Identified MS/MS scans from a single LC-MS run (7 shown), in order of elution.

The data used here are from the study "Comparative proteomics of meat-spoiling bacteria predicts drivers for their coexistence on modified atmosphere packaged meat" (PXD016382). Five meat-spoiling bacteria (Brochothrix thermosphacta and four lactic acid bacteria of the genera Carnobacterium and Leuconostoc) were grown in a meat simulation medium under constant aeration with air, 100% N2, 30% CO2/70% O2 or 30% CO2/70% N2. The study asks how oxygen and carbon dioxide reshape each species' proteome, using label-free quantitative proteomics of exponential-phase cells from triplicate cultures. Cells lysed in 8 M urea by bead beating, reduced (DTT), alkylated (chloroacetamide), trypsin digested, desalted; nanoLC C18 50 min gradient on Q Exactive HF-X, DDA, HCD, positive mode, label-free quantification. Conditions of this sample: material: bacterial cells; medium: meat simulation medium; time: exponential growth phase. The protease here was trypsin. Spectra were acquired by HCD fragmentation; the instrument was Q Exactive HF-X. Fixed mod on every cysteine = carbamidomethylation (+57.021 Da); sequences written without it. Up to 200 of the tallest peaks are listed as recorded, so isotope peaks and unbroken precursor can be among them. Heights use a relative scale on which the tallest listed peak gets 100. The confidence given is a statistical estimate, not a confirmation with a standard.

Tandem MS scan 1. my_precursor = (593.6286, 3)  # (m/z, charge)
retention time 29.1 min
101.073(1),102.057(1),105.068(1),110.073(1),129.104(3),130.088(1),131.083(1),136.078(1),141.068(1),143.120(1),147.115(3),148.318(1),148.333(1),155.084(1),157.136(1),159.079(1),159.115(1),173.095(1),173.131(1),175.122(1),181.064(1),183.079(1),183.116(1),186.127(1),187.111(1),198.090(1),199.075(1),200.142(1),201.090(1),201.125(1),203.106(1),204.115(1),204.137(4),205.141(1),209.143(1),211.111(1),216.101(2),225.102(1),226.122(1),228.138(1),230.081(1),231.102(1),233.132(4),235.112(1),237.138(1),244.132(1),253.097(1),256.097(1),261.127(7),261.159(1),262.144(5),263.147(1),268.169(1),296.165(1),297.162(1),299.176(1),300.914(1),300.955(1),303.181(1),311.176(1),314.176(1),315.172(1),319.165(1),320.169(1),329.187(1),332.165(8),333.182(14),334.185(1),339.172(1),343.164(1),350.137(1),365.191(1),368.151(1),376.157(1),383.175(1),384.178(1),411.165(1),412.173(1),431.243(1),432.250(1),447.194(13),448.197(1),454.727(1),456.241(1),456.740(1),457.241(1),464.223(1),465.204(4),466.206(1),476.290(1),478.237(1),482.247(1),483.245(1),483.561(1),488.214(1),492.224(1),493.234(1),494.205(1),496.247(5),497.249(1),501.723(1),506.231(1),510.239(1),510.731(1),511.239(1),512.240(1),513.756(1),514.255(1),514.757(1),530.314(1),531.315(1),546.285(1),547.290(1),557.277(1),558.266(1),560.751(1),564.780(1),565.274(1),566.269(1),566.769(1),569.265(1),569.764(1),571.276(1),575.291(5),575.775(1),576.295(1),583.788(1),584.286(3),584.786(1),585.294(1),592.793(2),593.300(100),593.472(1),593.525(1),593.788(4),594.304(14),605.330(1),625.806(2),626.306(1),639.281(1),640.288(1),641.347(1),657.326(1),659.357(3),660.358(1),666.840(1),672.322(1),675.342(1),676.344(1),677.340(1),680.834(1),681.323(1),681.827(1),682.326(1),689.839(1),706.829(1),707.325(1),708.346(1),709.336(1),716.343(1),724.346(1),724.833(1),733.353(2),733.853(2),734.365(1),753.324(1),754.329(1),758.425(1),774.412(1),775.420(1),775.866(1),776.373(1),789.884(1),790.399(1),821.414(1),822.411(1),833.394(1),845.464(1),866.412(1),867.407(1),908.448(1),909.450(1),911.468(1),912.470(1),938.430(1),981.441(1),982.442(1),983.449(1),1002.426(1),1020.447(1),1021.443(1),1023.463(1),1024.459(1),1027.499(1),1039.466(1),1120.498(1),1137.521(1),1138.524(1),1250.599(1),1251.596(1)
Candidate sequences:
1. EAISQLNDSSEESKNK, almost certain
PTMs: none
Calculated monoisotopic mass: 1777.8330 Da
Share of listed intensity explained: 10%
Peaks accounted for: 101.073 imm Q | 102.057 a1 | 129.104 y1-H2O | 130.088 y1-NH3 | 131.083 y2^2 | 147.115 y1 | 173.095 a2 | 183.079 b2-H2O | 201.090 b2 | 244.132 y2-NH3 | 261.159 y2 | 296.165 b3-H2O | 314.176 b3 | 454.727 y8^2 | 476.290 y4 | 560.751 y10-NH3^2 | 569.265 y10^2 | 569.764 y10^2 isotope | 605.330 y5 | 625.806 y11^2 | 626.306 y11^2 isotope | 680.834 y12-H2O^2 | 681.323 y12-NH3^2 | 681.827 y12-NH3^2 isotope | 682.326 y12-NH3^2 2nd isotope | 689.839 y12^2 | 724.346 y13-H2O^2 | 724.833 y13-NH3^2 | 733.353 y13^2 | 733.853 y13^2 isotope | 821.414 y7 | 822.411 y7 isotope | 908.448 y8 | 909.450 y8 isotope | 1120.498 y10-NH3 | 1137.521 y10 | 1138.524 y10 isotope | 1250.599 y11 | 1251.596 y11 isotope
Probably mixed in: LNAM(ox)KEDDSVEVQQR (3+), giving 175.122 y1 | 228.138 b2 | 299.176 b3 | 303.181 y2 | 431.243 y3 | 530.314 y4 | 659.357 y5 | 758.425 y6 | 845.464 y7 | 1020.447 b9

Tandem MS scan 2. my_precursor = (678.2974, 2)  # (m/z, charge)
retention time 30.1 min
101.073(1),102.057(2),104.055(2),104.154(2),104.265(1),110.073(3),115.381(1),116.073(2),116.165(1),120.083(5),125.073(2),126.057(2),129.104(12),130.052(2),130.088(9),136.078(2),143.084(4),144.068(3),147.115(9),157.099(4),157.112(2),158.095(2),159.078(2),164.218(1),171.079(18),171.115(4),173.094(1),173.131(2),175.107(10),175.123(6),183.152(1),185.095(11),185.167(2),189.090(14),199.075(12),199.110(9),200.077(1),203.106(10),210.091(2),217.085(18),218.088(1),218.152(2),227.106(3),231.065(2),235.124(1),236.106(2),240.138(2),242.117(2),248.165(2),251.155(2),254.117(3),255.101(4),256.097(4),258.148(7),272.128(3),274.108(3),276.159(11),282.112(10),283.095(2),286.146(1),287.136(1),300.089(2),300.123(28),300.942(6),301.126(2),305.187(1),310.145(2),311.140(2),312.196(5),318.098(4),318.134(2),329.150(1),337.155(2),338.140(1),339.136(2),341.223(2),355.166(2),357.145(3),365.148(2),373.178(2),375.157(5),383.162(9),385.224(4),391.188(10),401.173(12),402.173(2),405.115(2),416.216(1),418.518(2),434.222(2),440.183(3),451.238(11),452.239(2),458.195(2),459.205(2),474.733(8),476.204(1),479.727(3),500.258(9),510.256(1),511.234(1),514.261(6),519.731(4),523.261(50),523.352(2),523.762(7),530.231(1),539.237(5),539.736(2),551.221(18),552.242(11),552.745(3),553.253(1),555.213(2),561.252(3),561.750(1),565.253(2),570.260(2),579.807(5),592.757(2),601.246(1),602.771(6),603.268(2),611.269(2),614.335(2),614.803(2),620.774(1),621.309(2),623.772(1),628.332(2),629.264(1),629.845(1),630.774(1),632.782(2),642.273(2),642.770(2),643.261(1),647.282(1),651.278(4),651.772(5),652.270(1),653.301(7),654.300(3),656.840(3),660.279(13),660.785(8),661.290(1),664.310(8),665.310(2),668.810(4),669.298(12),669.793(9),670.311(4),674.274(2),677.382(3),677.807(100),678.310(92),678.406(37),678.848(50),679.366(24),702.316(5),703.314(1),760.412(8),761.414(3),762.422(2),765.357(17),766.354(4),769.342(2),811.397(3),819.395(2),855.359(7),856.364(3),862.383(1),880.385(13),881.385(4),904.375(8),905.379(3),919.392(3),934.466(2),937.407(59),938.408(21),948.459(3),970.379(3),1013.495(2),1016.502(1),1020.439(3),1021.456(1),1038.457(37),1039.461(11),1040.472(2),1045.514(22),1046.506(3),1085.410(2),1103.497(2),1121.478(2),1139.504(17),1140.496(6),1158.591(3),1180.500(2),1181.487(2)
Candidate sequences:
1. DTTTGDTLCDEK, almost certain
PTMs: only the fixed ones
Calculated monoisotopic mass: 1354.5558 Da
Share of listed intensity explained: 34%
Peaks accounted for: 102.057 imm E | 129.104 y1-H2O | 130.088 y1-NH3 | 147.115 y1 | 159.078 TG internal | 185.095 TT-H2O internal | 189.090 a2 | 199.075 b2-H2O | 200.077 b2-H2O isotope | 203.106 TT internal | 217.085 b2 | 218.088 b2 isotope | 256.097 TGD-H2O internal | 258.148 y2-H2O | 274.108 TGD internal | 276.159 y2 | 300.123 b3-H2O | 301.126 b3-H2O isotope | 318.134 b3 | 373.178 y3-H2O | 375.157 TTGD internal | 391.188 y3 | 401.173 b4-H2O | 402.173 b4-H2O isotope | 405.115 CDE internal | 458.195 b5-H2O | 476.204 b5 | 519.731 y9^2 | 551.221 y4 | 561.252 y10-H2O^2 | 561.750 y10-H2O^2 isotope | 570.260 y10^2 | 647.282 y5-NH3 | 664.310 y5 | 665.310 y5 isotope | 674.274 b7-H2O | 765.357 y6 | 766.354 y6 isotope | 880.385 y7 | 881.385 y7 isotope | 919.392 y8-H2O | 937.407 y8 | 938.408 y8 isotope | 1020.439 y9-H2O | 1038.457 y9 | 1039.461 y9 isotope | 1040.472 y9 2nd isotope | 1139.504 y10

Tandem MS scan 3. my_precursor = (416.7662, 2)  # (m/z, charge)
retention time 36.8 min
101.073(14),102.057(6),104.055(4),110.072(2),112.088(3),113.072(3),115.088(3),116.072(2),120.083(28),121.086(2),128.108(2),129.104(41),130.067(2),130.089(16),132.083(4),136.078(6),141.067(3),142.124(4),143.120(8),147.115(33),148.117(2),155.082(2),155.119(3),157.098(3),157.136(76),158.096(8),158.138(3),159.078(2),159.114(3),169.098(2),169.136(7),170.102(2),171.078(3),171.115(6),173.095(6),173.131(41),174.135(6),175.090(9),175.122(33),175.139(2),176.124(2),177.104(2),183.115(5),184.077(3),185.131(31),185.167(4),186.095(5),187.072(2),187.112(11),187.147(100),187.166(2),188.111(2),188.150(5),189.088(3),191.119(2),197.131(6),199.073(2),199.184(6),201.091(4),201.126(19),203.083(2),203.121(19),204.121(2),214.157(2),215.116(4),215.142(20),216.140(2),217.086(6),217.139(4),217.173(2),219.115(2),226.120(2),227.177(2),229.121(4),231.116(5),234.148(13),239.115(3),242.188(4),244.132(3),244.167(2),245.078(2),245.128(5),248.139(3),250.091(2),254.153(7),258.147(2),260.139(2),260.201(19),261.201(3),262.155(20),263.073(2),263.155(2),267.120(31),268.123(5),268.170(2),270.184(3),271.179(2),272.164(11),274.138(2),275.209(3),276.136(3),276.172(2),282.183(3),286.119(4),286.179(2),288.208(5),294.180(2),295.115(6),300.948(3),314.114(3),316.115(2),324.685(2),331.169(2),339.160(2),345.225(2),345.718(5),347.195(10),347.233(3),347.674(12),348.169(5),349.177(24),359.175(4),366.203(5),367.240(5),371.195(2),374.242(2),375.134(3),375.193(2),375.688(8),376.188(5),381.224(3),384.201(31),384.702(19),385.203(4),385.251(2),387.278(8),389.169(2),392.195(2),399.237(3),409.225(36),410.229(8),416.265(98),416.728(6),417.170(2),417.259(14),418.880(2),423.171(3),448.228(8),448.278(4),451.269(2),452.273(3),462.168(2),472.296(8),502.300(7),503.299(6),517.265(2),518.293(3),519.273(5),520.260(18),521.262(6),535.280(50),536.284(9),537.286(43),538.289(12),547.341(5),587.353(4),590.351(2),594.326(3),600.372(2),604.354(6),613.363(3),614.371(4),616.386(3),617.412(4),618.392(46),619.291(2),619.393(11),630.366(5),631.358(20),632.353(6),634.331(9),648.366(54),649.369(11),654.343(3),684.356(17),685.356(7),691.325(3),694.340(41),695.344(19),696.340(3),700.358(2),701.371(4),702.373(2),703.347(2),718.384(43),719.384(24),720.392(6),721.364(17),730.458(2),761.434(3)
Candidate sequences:
1. TIAVTISK, almost certain
PTMs: none
Calculated monoisotopic mass: 831.5066 Da
Share of listed intensity explained: 17%
Peaks accounted for: 129.104 y1-H2O | 130.089 y1-NH3 | 147.115 y1 | 148.117 y1 isotope | 187.147 a2 | 188.150 a2 isotope | 197.131 b2-H2O | 215.142 b2 | 216.140 y2-H2O | 234.148 y2 | 268.170 b3-H2O | 286.179 b3 | 347.233 y3 | 367.240 b4-H2O | 385.251 b4 | 448.278 y4 | 600.372 y6-H2O | 618.392 y6 | 619.393 y6 isotope

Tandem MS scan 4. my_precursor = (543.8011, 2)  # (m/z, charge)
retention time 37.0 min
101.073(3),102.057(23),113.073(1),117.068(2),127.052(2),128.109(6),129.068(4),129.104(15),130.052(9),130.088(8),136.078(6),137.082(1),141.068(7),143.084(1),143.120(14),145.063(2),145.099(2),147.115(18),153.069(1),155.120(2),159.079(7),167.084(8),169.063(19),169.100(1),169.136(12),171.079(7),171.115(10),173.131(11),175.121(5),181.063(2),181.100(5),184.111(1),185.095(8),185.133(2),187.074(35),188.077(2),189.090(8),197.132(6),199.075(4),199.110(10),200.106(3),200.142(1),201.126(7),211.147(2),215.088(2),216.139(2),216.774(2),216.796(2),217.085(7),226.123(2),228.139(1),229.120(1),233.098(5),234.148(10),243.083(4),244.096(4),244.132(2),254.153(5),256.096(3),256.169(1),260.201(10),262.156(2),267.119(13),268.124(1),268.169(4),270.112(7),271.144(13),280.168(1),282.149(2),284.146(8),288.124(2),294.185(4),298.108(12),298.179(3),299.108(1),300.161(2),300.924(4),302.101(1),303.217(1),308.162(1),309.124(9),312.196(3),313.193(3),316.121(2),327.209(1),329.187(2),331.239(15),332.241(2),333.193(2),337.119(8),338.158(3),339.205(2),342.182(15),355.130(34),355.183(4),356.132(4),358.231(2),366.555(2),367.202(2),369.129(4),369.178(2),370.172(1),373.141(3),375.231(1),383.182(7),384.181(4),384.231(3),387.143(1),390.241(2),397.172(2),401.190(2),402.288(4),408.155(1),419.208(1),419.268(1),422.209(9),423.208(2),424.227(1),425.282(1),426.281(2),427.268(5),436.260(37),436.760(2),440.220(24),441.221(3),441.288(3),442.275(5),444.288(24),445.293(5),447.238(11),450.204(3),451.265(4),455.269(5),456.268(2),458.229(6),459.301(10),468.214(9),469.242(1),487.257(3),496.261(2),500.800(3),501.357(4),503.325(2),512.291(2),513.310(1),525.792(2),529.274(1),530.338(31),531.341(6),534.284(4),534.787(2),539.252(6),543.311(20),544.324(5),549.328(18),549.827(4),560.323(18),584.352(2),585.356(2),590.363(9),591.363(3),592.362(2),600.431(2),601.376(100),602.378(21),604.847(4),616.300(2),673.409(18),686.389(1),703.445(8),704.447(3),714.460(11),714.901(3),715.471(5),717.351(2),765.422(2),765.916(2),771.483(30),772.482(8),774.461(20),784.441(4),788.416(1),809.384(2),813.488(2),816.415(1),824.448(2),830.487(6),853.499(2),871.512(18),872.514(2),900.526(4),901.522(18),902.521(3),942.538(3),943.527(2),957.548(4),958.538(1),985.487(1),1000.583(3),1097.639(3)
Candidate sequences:
1. EGEGIAAQALK, almost certain
PTMs: none
Calculated monoisotopic mass: 1085.5717 Da
Share of listed intensity explained: 40%
Peaks accounted for: 101.073 imm Q | 102.057 a1 | 129.104 y1-H2O | 130.088 y1-NH3 | 147.115 y1 | 159.079 a2 | 169.063 b2-H2O | 187.074 b2 | 188.077 b2 isotope | 244.096 GEG internal | 256.169 IAA internal | 260.201 y2 | 271.144 AAQ internal | 282.149 EGI-H2O internal | 288.124 a3 | 298.108 b3-H2O | 300.161 EGI internal | 313.193 QAL internal | 316.121 b3 | 331.239 y3 | 332.241 y3 isotope | 342.182 AAQA internal | 355.130 b4-H2O | 356.132 b4-H2O isotope | 373.141 b4 | 384.231 IAAQ internal | 441.288 y4-H2O | 442.275 y4-NH3 | 459.301 y4 | 468.214 b5-H2O | 513.310 y5-NH3 | 530.338 y5 | 531.341 y5 isotope | 539.252 b6-H2O | 584.352 y6-NH3 | 601.376 y6 | 602.378 y6 isotope | 714.460 y7 | 771.483 y8 | 772.482 y8 isotope | 809.384 b9-H2O | 900.526 y9 | 957.548 y10

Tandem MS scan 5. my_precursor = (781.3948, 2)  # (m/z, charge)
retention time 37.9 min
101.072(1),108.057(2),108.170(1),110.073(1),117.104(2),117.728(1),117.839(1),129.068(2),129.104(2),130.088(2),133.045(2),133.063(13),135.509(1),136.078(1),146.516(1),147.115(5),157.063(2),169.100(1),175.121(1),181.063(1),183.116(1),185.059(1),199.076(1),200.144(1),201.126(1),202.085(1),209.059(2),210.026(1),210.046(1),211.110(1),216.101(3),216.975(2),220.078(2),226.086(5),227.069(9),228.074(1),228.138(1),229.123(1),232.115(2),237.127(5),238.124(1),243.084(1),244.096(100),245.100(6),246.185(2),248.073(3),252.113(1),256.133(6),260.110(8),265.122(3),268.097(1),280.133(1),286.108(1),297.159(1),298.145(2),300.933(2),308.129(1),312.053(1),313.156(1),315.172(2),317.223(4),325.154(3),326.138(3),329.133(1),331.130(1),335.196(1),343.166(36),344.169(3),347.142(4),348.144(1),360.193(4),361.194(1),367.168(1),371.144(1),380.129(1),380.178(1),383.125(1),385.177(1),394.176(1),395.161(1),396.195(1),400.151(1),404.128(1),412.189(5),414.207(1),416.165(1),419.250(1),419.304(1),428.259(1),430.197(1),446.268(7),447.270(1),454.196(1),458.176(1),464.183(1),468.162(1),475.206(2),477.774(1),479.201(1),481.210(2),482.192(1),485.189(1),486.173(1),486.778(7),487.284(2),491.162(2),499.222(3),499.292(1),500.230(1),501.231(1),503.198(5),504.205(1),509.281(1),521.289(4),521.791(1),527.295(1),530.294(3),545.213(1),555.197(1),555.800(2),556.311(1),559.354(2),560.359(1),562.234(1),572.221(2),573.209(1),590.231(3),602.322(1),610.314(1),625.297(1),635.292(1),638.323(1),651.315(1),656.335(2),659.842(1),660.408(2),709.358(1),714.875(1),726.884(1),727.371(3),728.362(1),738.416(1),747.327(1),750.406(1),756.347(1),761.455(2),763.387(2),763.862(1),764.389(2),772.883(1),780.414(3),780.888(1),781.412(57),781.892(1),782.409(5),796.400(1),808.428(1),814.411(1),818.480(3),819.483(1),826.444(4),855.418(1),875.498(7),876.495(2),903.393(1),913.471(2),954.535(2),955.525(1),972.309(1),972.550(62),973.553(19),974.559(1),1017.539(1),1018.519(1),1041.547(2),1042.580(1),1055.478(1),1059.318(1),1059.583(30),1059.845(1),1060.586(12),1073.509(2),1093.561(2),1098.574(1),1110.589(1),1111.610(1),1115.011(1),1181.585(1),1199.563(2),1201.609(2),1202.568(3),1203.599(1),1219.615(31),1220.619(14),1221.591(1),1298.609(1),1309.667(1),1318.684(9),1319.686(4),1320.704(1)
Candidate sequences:
1. DQVCSPGGTTIEAVK, almost certain
PTMs: only the fixed ones
Calculated monoisotopic mass: 1560.7454 Da
Share of listed intensity explained: 67%
Peaks accounted for: 101.072 imm Q | 129.104 y1-H2O | 130.088 y1-NH3 | 133.045 imm C(cam) | 147.115 y1 | 200.144 QV-CO internal | 216.101 a2 | 220.078 CS-CO internal | 226.086 b2-H2O | 227.069 b2-NH3 | 228.074 b2-NH3 isotope | 228.138 QV internal | 232.115 VC-CO internal | 244.096 b2 | 245.100 b2 isotope | 246.185 y2 | 248.073 CS internal | 260.110 VC internal | 313.156 PGGT internal | 315.172 a3 | 317.223 y3 | 325.154 b3-H2O | 326.138 b3-NH3 | 329.133 VCS-H2O internal | 343.166 b3 | 344.169 b3 isotope | 347.142 VCS internal | 348.144 VCS internal isotope | 414.207 PGGTT internal | 428.259 y4-H2O | 446.268 y4 | 447.270 y4 isotope | 475.206 a4 | 477.774 y10-H2O^2 | 485.189 b4-H2O | 486.173 b4-NH3 | 486.778 y10^2 | 487.284 y10^2 isotope | 503.198 b4 | 504.205 b4 isotope | 521.289 y11-H2O^2 | 521.791 y11-H2O^2 isotope | 530.294 y11^2 | 559.354 y5 | 560.359 y5 isotope | 562.234 a5 | 572.221 b5-H2O | 573.209 b5-NH3 | 590.231 b5 | 610.314 y12^2 | 659.842 y13^2 | 660.408 y6 | 714.875 y14-H2O^2 | 761.455 y7 | 772.883 precursor-NH3^2 | 818.480 y8 | 819.483 y8 isotope | 875.498 y9 | 876.495 y9 isotope | 954.535 y10-H2O | 955.525 y10-NH3 | 972.550 y10 | 973.553 y10 isotope | 974.559 y10 2nd isotope | 1059.583 y11 | 1060.586 y11 isotope | 1201.609 y12-H2O | 1219.615 y12 | 1220.619 y12 isotope | 1318.684 y13 | 1319.686 y13 isotope

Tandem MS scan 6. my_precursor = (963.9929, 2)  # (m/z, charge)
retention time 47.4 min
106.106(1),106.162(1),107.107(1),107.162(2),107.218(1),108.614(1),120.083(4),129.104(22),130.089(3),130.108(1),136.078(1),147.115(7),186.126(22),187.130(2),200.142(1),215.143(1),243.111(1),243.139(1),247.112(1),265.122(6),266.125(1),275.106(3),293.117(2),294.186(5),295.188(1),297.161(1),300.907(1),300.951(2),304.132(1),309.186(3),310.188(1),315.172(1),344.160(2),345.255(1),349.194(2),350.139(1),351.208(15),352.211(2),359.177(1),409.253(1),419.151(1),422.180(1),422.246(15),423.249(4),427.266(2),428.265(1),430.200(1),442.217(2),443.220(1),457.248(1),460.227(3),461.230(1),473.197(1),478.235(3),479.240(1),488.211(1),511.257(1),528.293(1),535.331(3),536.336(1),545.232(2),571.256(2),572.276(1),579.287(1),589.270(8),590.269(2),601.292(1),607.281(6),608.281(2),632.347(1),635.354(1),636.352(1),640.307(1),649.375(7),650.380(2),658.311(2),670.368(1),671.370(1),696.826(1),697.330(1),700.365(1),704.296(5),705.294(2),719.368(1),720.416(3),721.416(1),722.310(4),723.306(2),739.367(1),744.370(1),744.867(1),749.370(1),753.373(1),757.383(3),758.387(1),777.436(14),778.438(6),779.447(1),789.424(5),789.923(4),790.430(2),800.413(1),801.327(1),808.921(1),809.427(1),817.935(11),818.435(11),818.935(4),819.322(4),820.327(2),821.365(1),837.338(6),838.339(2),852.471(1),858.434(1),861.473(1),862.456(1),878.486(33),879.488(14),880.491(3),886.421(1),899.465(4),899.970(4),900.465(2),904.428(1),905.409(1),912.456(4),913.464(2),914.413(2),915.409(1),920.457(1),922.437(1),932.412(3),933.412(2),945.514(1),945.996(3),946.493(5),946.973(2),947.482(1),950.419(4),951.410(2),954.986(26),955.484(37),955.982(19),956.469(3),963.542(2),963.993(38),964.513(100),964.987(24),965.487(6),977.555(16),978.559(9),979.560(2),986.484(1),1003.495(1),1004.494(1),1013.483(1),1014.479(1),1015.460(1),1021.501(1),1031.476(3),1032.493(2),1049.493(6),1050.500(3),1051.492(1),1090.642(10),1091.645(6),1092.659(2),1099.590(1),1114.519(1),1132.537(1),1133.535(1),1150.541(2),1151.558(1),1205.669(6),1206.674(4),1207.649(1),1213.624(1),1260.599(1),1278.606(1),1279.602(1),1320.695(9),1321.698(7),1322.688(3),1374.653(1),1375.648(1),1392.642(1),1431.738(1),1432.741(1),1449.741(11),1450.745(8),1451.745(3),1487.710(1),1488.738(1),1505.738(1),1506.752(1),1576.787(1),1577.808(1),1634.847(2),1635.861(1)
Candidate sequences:
1. EYGKEDDLVTGANIAGFK, almost certain
PTMs: none
Calculated monoisotopic mass: 1925.9371 Da
Share of listed intensity explained: 69%
Peaks accounted for: 120.083 imm F | 129.104 y1-H2O | 130.089 y1-NH3 | 130.108 y1-H2O isotope | 136.078 imm Y | 147.115 y1 | 186.126 GK internal | 187.130 GK internal isotope | 243.111 GAN internal | 265.122 a2 | 266.125 a2 isotope | 275.106 b2-H2O | 293.117 b2 | 294.186 y2 | 295.188 y2 isotope | 297.161 GKE-H2O internal | 315.172 GKE internal | 344.160 TGAN internal | 349.194 YGK internal | 350.139 b3 | 351.208 y3 | 352.211 y3 isotope | 422.246 y4 | 423.249 y4 isotope | 430.200 GKED internal | 443.220 DDLV internal | 460.227 b4-H2O | 461.230 b4-H2O isotope | 473.197 EDDL internal | 478.235 b4 | 479.240 b4 isotope | 535.331 y5 | 536.336 y5 isotope | 579.287 a5 | 589.270 b5-H2O | 590.269 b5-H2O isotope | 607.281 b5 | 608.281 b5 isotope | 632.347 y6-NH3 | 649.375 y6 | 650.380 y6 isotope | 696.826 b13^2 | 697.330 b13^2 isotope | 704.296 b6-H2O | 705.294 b6-H2O isotope | 720.416 y7 | 721.416 y7 isotope | 722.310 b6 | 744.370 b14-H2O^2 | 744.867 b14-H2O^2 isotope | 753.373 b14^2 | 777.436 y8 | 778.438 y8 isotope | 779.447 y8 2nd isotope | 789.424 y15^2 | 789.923 y15^2 isotope | 790.430 y15^2 2nd isotope | 817.935 y16^2 | 818.435 y16^2 isotope | 818.935 y16^2 2nd isotope | 819.322 b7-H2O | 820.327 b7-H2O isotope | 837.338 b7 | 838.339 b7 isotope | 878.486 y9 | 879.488 y9 isotope | 880.491 y9 2nd isotope | 899.465 y17^2 | 899.970 y17^2 isotope | 900.465 y17^2 2nd isotope | 932.412 b8-H2O | 933.412 b8-H2O isotope | 950.419 b8 | 954.986 precursor-H2O^2 | 955.484 precursor-NH3^2 | 955.982 precursor-NH3^2 isotope | 963.993 precursor^2 | 977.555 y10 | 978.559 y10 isotope | 979.560 y10 2nd isotope | 1021.501 a9 | 1031.476 b9-H2O | 1049.493 b9 | 1050.500 b9 isotope | 1090.642 y11 | 1091.645 y11 isotope | 1132.537 b10-H2O | 1133.535 b10-H2O isotope | 1150.541 b10 | 1205.669 y12 | 1206.674 y12 isotope | 1260.599 b12-H2O | 1278.606 b12 | 1279.602 b12 isotope | 1320.695 y13 | 1321.698 y13 isotope | 1392.642 b13 | 1431.738 y14-H2O | 1432.741 y14-H2O isotope | 1449.741 y14 | 1450.745 y14 isotope | 1451.745 y14 2nd isotope | 1487.710 b14-H2O | 1505.738 b14 | 1506.752 b14 isotope

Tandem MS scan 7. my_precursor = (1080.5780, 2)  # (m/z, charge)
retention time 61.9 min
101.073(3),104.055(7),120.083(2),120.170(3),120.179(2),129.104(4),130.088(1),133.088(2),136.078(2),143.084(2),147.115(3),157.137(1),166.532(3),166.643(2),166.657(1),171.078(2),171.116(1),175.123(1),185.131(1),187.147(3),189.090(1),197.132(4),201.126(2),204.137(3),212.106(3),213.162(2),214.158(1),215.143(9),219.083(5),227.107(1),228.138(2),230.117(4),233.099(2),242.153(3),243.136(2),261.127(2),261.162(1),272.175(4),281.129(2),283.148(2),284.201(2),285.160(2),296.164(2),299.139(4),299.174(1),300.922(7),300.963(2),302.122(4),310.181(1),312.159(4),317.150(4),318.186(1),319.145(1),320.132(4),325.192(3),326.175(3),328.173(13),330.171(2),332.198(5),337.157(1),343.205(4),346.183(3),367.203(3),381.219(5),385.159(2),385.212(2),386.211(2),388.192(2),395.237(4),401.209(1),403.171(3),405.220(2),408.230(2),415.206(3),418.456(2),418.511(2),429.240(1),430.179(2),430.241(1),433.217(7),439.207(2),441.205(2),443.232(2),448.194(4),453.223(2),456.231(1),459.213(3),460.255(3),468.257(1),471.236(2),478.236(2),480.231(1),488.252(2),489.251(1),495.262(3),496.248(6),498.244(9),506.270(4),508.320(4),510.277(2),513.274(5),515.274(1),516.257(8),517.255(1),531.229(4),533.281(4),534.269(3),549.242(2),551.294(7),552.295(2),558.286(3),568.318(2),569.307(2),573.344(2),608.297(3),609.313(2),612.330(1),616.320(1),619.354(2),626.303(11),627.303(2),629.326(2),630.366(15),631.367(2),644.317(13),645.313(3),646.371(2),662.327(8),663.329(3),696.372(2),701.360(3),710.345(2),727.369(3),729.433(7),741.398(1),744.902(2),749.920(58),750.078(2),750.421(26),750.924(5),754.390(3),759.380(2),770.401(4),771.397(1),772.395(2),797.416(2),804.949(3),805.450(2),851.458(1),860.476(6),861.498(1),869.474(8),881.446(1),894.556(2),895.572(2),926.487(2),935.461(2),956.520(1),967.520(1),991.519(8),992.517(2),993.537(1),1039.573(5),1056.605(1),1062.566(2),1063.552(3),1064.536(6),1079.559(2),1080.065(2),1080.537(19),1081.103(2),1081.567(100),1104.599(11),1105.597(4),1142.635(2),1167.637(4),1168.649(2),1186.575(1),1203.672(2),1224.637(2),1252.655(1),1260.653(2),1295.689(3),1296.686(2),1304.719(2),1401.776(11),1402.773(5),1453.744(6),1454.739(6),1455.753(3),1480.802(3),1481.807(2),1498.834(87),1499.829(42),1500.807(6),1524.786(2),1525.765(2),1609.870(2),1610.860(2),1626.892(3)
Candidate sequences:
1. LTMSTQPPTVLMMVGLQGAGK, almost certain
PTMs: none
Calculated monoisotopic mass: 2159.1153 Da
Share of listed intensity explained: 53%
Peaks accounted for: 101.073 imm Q | 104.055 imm M | 129.104 y1-H2O | 130.088 y1-NH3 | 147.115 y1 | 171.078 ST-H2O internal | 171.116 GL internal | 187.147 a2 | 189.090 ST internal | 197.132 b2-H2O | 201.126 TV internal | 204.137 y2 | 212.106 TQ-H2O internal | 213.162 VL internal | 214.158 LQ-CO internal | 215.143 b2 | 219.083 MS internal | 230.117 TQ internal | 233.099 TM internal | 242.153 LQ internal | 296.164 PPT internal | 299.139 STQ-H2O internal | 299.174 GLQ internal | 302.122 TMS-H2O internal | 317.150 STQ internal | 318.186 a3 | 320.132 TMS internal | 328.173 b3-H2O | 332.198 y4 | 346.183 b3 | 395.237 PPTV internal | 405.220 a4 | 415.206 b4-H2O | 433.217 b4 | 443.232 y5-NH3 | 448.194 MSTQ internal | 460.255 y5 | 506.270 a5 | 508.320 PPTVL internal | 516.257 b5-H2O | 534.269 b5 | 573.344 y6 | 630.366 y7 | 631.367 y7 isotope | 644.317 b6-H2O | 662.327 b6 | 663.329 b6 isotope | 729.433 y8 | 741.398 y15-NH3^2 | 749.920 y15^2 | 750.421 y15^2 isotope | 750.924 y15^2 2nd isotope | 759.380 b7 | 804.949 y16-H2O^2 | 805.450 y16-H2O^2 isotope | 860.476 y9 | 991.519 y10 | 992.517 y10 isotope | 1104.599 y11 | 1105.597 y11 isotope | 1203.672 y12 | 1304.719 y13 | 1401.776 y14 | 1402.773 y14 isotope | 1480.802 y15-H2O | 1481.807 y15-H2O isotope | 1498.834 y15 | 1499.829 y15 isotope | 1609.870 y16-NH3 | 1610.860 y16-NH3 isotope | 1626.892 y16